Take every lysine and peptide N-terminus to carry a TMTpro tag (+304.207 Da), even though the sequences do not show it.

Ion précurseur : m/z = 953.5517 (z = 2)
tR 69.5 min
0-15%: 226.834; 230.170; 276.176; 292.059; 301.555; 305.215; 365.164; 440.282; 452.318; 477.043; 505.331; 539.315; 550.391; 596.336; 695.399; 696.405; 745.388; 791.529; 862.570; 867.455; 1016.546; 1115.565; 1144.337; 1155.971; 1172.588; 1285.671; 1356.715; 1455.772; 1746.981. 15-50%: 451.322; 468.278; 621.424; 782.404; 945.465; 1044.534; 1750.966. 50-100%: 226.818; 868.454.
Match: YQGEYVAGLAVK, 99%
PTMs: only the fixed ones; Molecular formula: C76[13C]14H142N16[15N]4O24; Theoretical neutral mass: 1905.0857 Da; Share of listed intensity explained: 45%; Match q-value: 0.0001; Precursor neutral mass: 1905.089 Da
What each peak is:
* 305.215 = whole tag
* 440.282 = a1
* 451.322 = y1
* 468.278 = b1
* 550.391 = y2
* 596.336 = b2
* 621.424 = y3
* 782.404 = b4
* 791.529 = y5
* 862.570 = y6
* 945.465 = b5
* 1044.534 = b6
* 1115.565 = b7
* 1172.588 = b8
* 1285.671 = b9
* 1356.715 = b10
* 1455.772 = b11

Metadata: Protease for the digest: trypsin. Analysis was carried out on Orbitrap Fusion Lumos.